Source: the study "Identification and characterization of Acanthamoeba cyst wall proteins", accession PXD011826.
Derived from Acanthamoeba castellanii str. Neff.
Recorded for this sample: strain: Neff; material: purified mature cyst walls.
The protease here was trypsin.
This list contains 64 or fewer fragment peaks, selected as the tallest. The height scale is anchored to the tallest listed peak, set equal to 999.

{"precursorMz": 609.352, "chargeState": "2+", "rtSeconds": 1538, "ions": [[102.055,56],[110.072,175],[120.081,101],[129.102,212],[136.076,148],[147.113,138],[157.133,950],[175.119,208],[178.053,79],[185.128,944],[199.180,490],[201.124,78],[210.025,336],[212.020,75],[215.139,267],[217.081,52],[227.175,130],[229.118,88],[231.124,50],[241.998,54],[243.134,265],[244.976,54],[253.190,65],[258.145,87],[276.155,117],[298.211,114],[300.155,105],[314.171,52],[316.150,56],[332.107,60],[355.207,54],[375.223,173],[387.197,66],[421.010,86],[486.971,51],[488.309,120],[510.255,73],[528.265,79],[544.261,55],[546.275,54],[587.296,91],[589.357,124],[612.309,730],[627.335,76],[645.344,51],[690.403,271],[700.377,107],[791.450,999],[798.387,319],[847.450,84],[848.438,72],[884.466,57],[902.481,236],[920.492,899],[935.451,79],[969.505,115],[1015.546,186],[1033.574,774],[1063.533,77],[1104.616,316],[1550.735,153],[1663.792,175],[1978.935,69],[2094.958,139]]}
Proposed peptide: LALETTTLVEK
Reliability: very strong
PTMs: none; Formula: C54H96N12O19; Theoretical neutral mass: 1216.6915 Da; Matched intensity: 58%; Backbone bonds with an ion: 10 of 10; Measured neutral mass: 1216.689 Da
Fragment assignments: 102.06 -> Imm-E, 129.10 -> y1-H2O, 147.11 -> y1, 157.13 -> a2, 185.13 -> b2, 201.12 -> internal-VE-CO, 215.14 -> internal-TL, 229.12 -> internal-VE, 243.13 -> internal-LE, 258.15 -> y2-H2O, 276.16 -> y2, 298.21 -> b3, 314.17 -> internal-ALE, 375.22 -> y3, 488.31 -> y4, 589.36 -> y5, 690.40 -> y6, 791.45 -> y7, 902.48 -> y8-H2O, 920.49 -> y8, 1033.57 -> y9, 1104.62 -> y10